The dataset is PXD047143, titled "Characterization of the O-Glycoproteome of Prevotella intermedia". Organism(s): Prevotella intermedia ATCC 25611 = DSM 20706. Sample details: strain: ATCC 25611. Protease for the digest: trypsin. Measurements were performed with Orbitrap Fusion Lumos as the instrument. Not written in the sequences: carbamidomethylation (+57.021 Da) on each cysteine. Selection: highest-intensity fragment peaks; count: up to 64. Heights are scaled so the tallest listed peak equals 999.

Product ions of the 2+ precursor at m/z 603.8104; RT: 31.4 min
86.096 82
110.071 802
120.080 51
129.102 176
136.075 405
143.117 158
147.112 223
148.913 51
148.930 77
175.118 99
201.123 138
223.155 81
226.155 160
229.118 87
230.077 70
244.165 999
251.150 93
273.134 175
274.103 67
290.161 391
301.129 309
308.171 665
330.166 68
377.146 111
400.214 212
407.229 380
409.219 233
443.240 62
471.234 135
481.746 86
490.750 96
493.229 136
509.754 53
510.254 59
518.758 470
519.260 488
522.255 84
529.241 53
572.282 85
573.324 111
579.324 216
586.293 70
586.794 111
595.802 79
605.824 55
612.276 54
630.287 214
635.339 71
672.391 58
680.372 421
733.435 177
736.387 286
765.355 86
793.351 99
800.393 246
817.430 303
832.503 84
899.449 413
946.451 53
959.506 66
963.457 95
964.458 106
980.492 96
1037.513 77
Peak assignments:
244.165 → y2
110.071 → Imm-H
308.171 → b3
519.260 → y8++ iso1
518.758 → y8++
899.449 → y7
136.075 → Imm-Y
290.161 → b3-H2O
407.229 → y3
301.129 → internal-HY
736.387 → y6
800.393 → b7
147.112 → y1
129.102 → y1-H2O
273.134 → internal-HY-CO
226.155 → y2-H2O
143.117 → a2
493.229 → internal-YTID
471.234 → b4
964.458 → b8 iso1
963.457 → b8
251.150 → internal-LH
572.282 → b5
522.255 → y4
86.096 → Imm-L/I
223.155 → internal-LH-CO
635.339 → y5
330.166 → internal-TID
443.240 → a4
510.254 → y8-H2O++ iso1
509.754 → y8-H2O++
Leading candidate: GLHYTIDYPK - 0.99
Mods: none; Theoretical neutral mass: 1205.6081 Da; Explained intensity: 67%; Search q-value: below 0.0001; Measured neutral mass: 1205.606 Da; Order not shown by the fragments: G1-L2
Another precursor seems to contribute: DLYHTGIYAR, 2+, precursor 604.81. Ions: y1 175.118, b2 229.118, y3 409.219, b4 529.241, y5 579.324, b5 630.287, y6 680.372, y7 817.430, y8 980.492